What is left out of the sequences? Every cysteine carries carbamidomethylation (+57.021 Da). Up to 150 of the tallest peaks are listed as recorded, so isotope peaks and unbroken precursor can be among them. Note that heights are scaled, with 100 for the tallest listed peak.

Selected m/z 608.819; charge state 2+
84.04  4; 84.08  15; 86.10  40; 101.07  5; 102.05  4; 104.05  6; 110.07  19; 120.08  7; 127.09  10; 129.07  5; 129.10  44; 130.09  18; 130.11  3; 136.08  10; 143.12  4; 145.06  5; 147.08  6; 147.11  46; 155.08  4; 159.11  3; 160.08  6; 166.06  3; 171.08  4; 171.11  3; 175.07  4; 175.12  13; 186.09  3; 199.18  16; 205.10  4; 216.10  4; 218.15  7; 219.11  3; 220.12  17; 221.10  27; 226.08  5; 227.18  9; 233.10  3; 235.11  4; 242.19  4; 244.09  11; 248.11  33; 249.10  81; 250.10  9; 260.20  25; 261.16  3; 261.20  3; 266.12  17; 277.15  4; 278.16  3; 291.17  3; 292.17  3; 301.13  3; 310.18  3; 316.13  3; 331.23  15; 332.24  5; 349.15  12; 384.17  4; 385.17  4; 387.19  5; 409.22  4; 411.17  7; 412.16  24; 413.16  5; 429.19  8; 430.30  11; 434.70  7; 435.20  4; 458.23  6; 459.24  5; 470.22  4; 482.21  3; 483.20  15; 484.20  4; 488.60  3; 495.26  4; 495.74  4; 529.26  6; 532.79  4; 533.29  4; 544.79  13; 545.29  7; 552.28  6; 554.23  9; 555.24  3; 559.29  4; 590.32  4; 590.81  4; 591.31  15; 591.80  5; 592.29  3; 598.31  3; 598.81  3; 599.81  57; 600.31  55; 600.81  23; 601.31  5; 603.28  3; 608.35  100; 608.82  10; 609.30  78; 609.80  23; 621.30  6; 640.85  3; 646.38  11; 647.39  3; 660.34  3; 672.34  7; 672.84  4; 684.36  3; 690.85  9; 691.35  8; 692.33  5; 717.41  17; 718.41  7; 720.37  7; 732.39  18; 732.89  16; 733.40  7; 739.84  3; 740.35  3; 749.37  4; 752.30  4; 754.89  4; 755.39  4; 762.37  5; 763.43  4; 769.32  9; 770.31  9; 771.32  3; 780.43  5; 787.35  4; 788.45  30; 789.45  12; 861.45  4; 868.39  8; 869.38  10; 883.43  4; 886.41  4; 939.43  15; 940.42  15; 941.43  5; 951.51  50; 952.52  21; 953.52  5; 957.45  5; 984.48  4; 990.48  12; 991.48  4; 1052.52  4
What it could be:
#1 QHYAASEVAIK, 0.99
Theoretical neutral mass: 1215.6248 Da
Intensity explained: 58%
Measured neutral mass: 1215.623 Da
Order not shown by the fragments: S6-E7
Peak annotations: y(1) +K (147.11); y(2) +I (260.20); y(3) +A (331.23); y(4) +V (430.30); y(6) +SE (646.38); y(7) +A (717.41); y(8) +A (788.45); y(9) +Y (951.51); y(10)++ +H (544.79); b(2) +QH (266.12); b(3) +Y (429.19); b(7) (787.35); b(8) +V (886.41); b(9) +A (957.45); y(1)-H2O (129.10); y(1)-NH3 (130.09); y(2)-H2O (242.19); b(2)-H2O (248.11); b(2)-NH3 (249.10); b(3)-H2O (411.17); b(3)-NH3 (412.16); b(4)-H2O (482.21); b(4)-NH3 (483.20); b(5)-NH3 (554.23); b(7)-H2O (769.32); b(7)-NH3 (770.31); b(7)-H2O++ (385.17); b(8)-H2O (868.39); b(8)-NH3 (869.38); b(8)-H2O++ (434.70); b(9)-H2O (939.43); b(9)-NH3 (940.42); b(9)-H2O++ (470.22); b(10)-H2O (1052.52); a(1) (101.07); prec-H2O++ (599.81); prec++ (608.82); int. VA-CO (143.12); int. VA (171.11); int. HY (301.13); int. ASEV (387.19); Imm-E-H2O (84.04); Imm-K-NH3 (84.08); Imm-L/I (86.10); Imm-E (102.05); Imm-H (110.07); Imm-Y (136.08); y(1)-H2O isotope (130.11); b(2)-NH3 isotope (250.10); y(2) isotope (261.20); y(3) isotope (332.24); b(3)-NH3 isotope (413.16); b(8)-H2O++ isotope (435.20); b(4)-NH3 isotope (484.20); y(10)++ isotope (545.29); b(5)-NH3 isotope (555.24); prec-H2O++ isotope (600.31); prec-H2O++ 2nd isotope (600.81); prec-H2O++ 3rd isotope (601.31); y(6) isotope (647.39); y(7) isotope (718.41); y(8) isotope (789.45); b(9)-NH3 isotope (941.43); y(9) isotope (952.52); y(9) 2nd isotope (953.52)

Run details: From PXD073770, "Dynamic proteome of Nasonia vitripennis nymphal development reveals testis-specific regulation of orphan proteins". The biological material was derived from Nasonia vitripennis. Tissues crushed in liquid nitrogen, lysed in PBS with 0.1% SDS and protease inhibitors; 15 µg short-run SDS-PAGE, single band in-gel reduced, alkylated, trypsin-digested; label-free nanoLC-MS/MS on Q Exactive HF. The protease here was trypsin. Instrument for these spectra: Q Exactive HF.